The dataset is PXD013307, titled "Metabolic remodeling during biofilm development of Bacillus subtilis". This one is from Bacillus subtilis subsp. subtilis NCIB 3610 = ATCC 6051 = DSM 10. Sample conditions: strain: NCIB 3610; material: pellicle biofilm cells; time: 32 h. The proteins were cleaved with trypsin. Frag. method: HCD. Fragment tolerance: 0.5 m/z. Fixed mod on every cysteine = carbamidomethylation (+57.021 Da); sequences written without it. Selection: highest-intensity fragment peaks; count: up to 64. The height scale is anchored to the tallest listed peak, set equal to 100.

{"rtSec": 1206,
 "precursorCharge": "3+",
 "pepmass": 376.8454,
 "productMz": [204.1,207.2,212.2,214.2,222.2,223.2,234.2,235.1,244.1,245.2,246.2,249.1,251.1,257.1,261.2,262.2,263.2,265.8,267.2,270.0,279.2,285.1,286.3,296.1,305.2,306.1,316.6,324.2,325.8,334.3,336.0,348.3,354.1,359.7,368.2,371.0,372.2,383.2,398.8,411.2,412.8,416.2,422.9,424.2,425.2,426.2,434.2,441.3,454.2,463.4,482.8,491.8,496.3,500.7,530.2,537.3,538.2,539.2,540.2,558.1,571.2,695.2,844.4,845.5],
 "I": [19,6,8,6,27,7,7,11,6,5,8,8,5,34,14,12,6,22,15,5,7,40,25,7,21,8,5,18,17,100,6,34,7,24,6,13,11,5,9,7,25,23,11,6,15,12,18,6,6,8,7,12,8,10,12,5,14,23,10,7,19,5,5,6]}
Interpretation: HFSWHETGK
Probability: 0.99
Mods: none
Mass error: -0.4 ppm
Organism: Bacillus subtilis
Neutral mass: 1127.514 Da
Order not fixed by the main ion series: S3-W4
Identified fragments: b2 at 285.1, b5(2+) at 348.3, a2 at 257.1, b6(2+) at 412.8, y4-18 at 416.2, y3 at 305.2, y2 at 204.1, y5 at 571.2, y4 at 434.2, b2-18 at 267.2, b8(2+) at 491.8, y7(2+) at 422.9, b7(2+) at 463.4, y8(2+) at 496.3, b3-18 at 354.1, b4 at 558.1, b5 at 695.2, y7 at 844.4